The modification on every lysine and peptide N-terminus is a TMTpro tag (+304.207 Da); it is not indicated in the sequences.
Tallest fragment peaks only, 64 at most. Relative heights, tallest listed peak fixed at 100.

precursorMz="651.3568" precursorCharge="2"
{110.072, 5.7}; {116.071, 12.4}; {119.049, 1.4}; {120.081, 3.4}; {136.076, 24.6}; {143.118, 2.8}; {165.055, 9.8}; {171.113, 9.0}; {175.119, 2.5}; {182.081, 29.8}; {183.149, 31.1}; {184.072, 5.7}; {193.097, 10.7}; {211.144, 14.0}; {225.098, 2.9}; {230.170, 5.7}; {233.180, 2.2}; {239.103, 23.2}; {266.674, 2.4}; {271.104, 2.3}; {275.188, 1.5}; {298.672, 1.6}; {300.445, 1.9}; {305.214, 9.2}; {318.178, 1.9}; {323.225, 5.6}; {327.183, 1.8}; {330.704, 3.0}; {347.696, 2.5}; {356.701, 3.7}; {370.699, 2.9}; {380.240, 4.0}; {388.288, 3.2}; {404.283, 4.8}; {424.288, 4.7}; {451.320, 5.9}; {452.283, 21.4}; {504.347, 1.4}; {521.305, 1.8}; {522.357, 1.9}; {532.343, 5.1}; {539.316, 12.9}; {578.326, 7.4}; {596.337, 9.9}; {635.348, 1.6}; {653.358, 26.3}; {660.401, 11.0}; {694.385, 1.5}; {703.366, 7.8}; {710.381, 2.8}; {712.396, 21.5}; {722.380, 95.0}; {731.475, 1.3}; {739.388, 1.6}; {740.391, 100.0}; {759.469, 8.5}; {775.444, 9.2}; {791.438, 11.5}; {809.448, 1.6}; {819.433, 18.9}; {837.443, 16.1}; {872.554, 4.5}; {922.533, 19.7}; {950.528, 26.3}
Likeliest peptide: FSGGSPILGY
Chance of being right: 0.99
Alternative assignments: n/a
Mods: only the fixed ones | Calculated mass: 1300.6988 Da | Intensity explained: 75% | Cleavages seen: 9 of 9 | Protein: Myomesin-2 (MYOM2, P54296) | Protein's organism: Homo sapiens | Neutral mass: 1300.699 Da | Specificity: one end was not made by the enzyme | Order not fixed by the main ion series: none
Fragment ions:
* 120.081 = imm F
* 136.076 = imm Y
* 143.118 = int. LG-28
* 171.113 = int. LG
* 182.081 = y1
* 183.149 = int. PI-28
* 211.144 = int. PI
* 239.103 = y2
* 305.214 = cleaved tag
* 424.288 = a1
* 452.283 = b1
* 521.305 = b2-18
* 539.316 = b2
* 578.326 = b3-18
* 596.337 = b3
* 635.348 = b4-18
* 653.358 = b4
* 712.396 = a5
* 722.380 = b5-18
* 740.391 = b5
* 809.448 = a6
* 819.433 = b6-18
* 837.443 = b6
* 922.533 = a7
* 950.528 = b7

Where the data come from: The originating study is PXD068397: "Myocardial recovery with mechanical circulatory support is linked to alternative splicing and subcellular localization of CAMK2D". The sample comes from Homo sapiens. Protein cleavage by trypsin. Instrument of acquisition: Q Exactive HF-X. Where isotope peaks gave a fragment's charge, it was converted to its singly charged m/z.